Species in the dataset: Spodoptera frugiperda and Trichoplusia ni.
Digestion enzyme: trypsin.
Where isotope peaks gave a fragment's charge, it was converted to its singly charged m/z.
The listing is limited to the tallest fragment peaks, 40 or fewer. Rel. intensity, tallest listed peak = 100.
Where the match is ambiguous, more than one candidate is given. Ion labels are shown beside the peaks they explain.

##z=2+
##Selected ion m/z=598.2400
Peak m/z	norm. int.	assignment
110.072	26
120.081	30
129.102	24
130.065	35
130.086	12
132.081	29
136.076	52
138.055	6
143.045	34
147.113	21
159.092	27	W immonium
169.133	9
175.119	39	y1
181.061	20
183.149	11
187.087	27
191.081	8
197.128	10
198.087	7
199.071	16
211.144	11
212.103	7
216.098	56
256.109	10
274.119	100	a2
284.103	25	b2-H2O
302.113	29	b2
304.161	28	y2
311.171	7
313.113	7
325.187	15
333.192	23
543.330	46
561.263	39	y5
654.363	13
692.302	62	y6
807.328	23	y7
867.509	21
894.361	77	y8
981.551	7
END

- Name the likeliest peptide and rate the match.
  DWSDMGAEER
Estimated confidence: near certain

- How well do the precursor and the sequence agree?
  The error is +3.6 ppm, given a calculated m/z of 598.2379.

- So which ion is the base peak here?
  m/z 274.119 represents a2, namely the first 2 residues (DW), charge 1+, minus CO.

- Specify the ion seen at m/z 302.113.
  m/z 302.113 is due to b2, that is, the first 2 residues (DW), charge 1+.

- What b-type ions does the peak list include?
  b2.